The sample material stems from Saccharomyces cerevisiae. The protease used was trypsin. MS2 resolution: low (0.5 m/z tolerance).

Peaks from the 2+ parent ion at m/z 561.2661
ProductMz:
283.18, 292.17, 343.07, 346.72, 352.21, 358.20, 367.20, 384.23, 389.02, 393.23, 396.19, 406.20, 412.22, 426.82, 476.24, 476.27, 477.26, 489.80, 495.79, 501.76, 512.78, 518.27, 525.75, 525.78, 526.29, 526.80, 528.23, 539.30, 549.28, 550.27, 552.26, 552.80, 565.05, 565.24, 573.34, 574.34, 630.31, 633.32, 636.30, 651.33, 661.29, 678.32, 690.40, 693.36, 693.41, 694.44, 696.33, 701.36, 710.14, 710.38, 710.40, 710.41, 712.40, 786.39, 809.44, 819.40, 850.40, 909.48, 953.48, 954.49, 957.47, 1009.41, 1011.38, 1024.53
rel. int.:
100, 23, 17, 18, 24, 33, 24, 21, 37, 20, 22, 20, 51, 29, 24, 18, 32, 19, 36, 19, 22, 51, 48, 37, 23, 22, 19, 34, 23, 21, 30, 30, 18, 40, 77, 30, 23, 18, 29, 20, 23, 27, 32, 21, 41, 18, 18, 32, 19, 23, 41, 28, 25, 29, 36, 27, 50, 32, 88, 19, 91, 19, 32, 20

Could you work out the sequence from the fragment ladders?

The neutral mass is 1120.518 Da for the 2+ precursor at m/z 561.2661.

y series from the C-terminal end, starting value H2O + H+ (19.018):
y ion 573.34: +554.32 = a gap (residues unknown)
y ion 710.40: +137.06 = H
y ion 953.48: +243.08 = a gap that may be D + K/Q, or E + N, or G + W, or R + S (this step gives no order)
y ion 1024.53: +71.05 = A
Spacing between the final y ion and MH+: 96.99 = perhaps P

b ions in order from the N-terminus, measured from a proton (1.007):
b ion 283.18: +282.17 = a gap (residues unknown)
b ion 412.22: +129.04 = E
b ion 549.28: +137.06 = H
b ion 678.32: +129.04 = E
b ion 850.40: +172.08 = a gap that may be A + T, or D + G (this step gives no order)
Gap from the last b ion to MH+ - H2O: 253.11 = a gap that may be P + R (this step gives no order)

From b 283.18, y 953.48 and the neutral mass: 114.13 = N

That gives {96.99}ANEHE{172.08}{253.11}; these steps do not settle the rest.

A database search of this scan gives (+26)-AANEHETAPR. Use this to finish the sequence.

(+26)-A weighs 97.053, for the gap of 96.99.
TA weighs 172.085, for the gap of 172.08.
PR weighs 253.154, for the gap of 253.11.
Whole peptide: calculated 1120.526 Da, measured 1120.518.

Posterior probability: 0.85
What each peak is: b3 283.18, a4 384.23, b4 412.22, y8(2+) 477.26, y9(2+) 512.78, b5 549.28, parent-H2O(2+) 552.26, y5 573.34, y5 isotope 574.34, b6-NH3 661.29, b6 678.32, y6-NH3 693.36, y6 710.40, b8 850.40, y8 953.48, y8 isotope 954.49, y9 1024.53